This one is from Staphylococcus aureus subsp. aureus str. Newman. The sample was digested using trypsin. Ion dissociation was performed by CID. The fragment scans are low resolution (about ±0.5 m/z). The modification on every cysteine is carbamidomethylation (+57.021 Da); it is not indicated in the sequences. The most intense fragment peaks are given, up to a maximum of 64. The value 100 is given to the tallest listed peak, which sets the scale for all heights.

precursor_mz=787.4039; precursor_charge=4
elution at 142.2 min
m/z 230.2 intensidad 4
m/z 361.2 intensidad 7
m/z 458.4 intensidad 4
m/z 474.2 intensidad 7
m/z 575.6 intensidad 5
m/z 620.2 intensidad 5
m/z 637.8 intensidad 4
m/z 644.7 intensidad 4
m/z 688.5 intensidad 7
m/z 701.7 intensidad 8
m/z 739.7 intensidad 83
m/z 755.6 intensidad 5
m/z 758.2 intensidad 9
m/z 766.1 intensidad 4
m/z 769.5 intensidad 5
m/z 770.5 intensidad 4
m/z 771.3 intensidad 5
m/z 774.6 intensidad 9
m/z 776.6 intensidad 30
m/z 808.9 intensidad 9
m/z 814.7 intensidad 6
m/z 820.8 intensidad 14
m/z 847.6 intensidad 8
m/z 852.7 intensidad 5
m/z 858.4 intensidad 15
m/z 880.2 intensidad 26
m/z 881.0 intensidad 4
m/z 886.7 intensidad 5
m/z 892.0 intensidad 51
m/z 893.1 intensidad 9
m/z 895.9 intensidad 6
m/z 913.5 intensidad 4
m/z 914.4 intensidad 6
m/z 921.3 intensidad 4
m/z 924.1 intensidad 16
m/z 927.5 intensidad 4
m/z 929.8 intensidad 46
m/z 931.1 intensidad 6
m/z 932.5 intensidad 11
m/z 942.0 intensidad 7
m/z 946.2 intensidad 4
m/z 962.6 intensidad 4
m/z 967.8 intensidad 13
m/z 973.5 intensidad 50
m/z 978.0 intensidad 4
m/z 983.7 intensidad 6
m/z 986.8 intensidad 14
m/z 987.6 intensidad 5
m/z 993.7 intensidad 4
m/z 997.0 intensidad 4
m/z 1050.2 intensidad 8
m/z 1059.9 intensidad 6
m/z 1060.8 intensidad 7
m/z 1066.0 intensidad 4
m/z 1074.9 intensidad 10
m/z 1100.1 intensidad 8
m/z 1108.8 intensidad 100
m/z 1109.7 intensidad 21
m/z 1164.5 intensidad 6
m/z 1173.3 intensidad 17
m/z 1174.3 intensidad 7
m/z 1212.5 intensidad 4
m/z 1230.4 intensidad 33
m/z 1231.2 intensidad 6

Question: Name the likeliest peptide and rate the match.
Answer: TQMITLNEPFNVDELLETIKEHQFTR
Chance of being right: 99%

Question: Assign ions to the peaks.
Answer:
  758.2 y(12)^2
  880.2 y(14)^2
  986.8 y(16)^2
  1108.8 y(18)^2
  739.7 y(18)^3
  1173.3 y(19)^2
  820.8 y(20)^3
  858.4 y(21)^3
  892.0 y(22)^3
  973.5 y(24)^3
  230.2 b(2)
  361.2 b(3)
  474.2 b(4)
  927.5 y(7)-H2O
  776.6 y(19)-H2O^3
  913.5 b(8)-H2O
  914.4 b(8)-NH3
  1230.4 y(20)^2 or b(21)^2